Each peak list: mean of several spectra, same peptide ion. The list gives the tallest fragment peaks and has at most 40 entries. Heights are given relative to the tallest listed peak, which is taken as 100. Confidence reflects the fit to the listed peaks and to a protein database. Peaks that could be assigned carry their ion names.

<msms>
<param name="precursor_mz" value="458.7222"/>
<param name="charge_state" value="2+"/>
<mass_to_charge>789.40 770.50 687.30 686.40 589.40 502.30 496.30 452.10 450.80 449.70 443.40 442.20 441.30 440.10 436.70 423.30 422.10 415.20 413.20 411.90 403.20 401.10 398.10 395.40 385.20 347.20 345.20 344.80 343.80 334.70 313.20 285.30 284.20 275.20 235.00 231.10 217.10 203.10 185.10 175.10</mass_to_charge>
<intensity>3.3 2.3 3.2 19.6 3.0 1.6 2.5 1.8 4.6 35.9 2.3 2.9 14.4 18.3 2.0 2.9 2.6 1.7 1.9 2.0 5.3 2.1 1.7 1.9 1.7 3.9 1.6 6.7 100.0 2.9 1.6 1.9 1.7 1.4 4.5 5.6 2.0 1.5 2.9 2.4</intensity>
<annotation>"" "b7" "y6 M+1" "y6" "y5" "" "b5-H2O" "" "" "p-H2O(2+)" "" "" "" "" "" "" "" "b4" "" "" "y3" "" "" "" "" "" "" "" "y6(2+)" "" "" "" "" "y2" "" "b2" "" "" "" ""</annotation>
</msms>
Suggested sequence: DDPSVQQK [secure, 99%]
Modified residues: none; Elemental formula: C37H61N11O16; Monoisotopic mass: 915.4298 Da; Intensity explained: 64%; From protein: Cell division control protein 42 homolog (cdc42, Q01112); Species: Schizosaccharomyces pombe; Stretches of unproven order: none

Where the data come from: Sample source (organism): Schizosaccharomyces pombe. Note that fragmentation was by CID. MS2 resolution: low (0.5 m/z tolerance).